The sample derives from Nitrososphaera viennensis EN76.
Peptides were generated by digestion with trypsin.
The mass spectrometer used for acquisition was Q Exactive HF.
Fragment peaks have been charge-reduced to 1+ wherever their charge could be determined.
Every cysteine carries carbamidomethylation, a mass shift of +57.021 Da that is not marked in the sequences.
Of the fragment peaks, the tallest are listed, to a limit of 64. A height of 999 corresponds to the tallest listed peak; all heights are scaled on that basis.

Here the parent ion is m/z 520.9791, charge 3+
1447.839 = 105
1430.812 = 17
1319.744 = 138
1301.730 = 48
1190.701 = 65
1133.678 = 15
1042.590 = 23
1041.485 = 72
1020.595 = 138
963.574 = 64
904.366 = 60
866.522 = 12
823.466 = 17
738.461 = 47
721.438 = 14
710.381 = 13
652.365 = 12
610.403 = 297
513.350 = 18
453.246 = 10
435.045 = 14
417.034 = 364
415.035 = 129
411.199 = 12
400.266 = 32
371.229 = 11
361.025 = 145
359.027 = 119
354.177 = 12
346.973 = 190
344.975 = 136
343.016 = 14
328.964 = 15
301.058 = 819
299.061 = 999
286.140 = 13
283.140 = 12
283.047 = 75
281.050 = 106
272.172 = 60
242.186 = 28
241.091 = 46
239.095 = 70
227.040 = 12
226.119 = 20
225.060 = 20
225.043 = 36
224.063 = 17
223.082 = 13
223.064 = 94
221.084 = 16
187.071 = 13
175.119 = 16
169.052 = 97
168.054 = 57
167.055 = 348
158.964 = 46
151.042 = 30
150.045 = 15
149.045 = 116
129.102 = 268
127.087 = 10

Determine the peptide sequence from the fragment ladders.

Taking the precursor at m/z 520.9791 with its charge of 3+, we get a neutral mass of 1559.915 Da.

y series, read from the C-terminus, beginning at water plus a proton (19.018):
y1 175.119: +156.101 = R
y2 272.172: +97.053 = P
y3 400.266: +128.094 = K
y4 513.350: +113.084 = L/I
y5 610.403: +97.053 = P
y6 738.461: +128.058 = Q
y7 866.522: +128.061 = Q
y8 963.574: +97.052 = P
y9 1020.595: +57.021 = G
y10 1133.678: +113.083 = L/I
y11 1190.701: +57.023 = G
y12 1319.744: +129.043 = E
y13 1447.839: +128.095 = K
Remaining mass between the last y ion and MH+: 113.08 = L/I

b-ion ladder, read starting at the N-terminus, from a single proton (1.007):
b2 242.186: +241.179 = maybe K + L/I; order not shown
b3 371.229: +129.043 = E
b? 823.466: +452.237 = a gap of unknown composition

The sequence assigned to this spectrum is IKEGLGPQQPLKPR, and its computed mass is 1559.915 Da. The steps do not tell L from I, so the letters chosen there are not shown by the ladders.

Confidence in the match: confident, 99%
Fragment matches:
175.119: y1
242.186: b2
272.172: y2
371.229: b3
400.266: y3
513.350: y4
610.403: y5
721.438: y6-NH3
738.461: y6
823.466: b8
866.522: y7
963.574: y8
1020.595: y9
1133.678: y10
1190.701: y11
1301.730: y12-H2O
1319.744: y12
1430.812: y13-NH3
1447.839: y13